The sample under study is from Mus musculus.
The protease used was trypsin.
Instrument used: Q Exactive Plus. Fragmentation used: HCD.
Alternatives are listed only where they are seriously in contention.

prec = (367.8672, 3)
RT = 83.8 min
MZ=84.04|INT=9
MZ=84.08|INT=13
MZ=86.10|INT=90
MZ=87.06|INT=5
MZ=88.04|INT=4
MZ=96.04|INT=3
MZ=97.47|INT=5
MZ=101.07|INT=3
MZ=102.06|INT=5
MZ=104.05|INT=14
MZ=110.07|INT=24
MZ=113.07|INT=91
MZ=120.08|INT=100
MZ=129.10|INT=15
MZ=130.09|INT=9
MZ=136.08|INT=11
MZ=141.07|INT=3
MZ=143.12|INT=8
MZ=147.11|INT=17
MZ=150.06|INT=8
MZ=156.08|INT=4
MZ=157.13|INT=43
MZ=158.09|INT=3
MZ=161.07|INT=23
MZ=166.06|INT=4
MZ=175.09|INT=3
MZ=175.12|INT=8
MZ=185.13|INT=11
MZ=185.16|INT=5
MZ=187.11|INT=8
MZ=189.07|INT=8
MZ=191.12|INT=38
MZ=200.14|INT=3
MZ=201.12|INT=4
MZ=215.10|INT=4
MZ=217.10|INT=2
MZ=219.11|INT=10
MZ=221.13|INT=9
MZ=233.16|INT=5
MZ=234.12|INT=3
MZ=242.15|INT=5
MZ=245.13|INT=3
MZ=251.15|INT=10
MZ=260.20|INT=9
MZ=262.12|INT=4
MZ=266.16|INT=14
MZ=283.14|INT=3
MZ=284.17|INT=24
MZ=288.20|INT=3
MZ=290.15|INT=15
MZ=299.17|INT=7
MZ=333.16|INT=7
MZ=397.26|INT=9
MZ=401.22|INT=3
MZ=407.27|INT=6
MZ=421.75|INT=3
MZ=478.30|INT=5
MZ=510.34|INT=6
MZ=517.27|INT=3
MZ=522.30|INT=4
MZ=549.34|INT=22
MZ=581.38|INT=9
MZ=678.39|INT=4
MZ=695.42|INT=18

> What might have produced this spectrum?
GMAFNALIHK
Est. probability: 0.99

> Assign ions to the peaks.
y1: 147.11
y2: 284.17
y3: 397.26
y4: 510.34
y5: 581.38
y6: 695.42
y7²⁺: 421.75
b2: 189.07
y1-H2O: 129.10
y1-NH3: 130.09
y2-H2O: 266.16
y6-NH3: 678.39
a2: 161.07
internal AL-CO: 157.13
internal AL: 185.13
internal AF-CO: 191.12
internal AF: 219.11
internal FN-CO: 234.12
internal IH: 251.15
internal FN: 262.12
internal NAL: 299.17
internal AFN: 333.16
immonium K-NH3: 84.08
immonium L/I: 86.10
immonium N: 87.06
immonium M: 104.05
immonium H: 110.07
immonium F: 120.08

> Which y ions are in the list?
y1, y2, y3, y4, y5, y6 and y7.

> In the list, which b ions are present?
b2.

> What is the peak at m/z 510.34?
Peak at m/z 510.34, assigned y4: the last 4 residues (LIHK), charge 1+.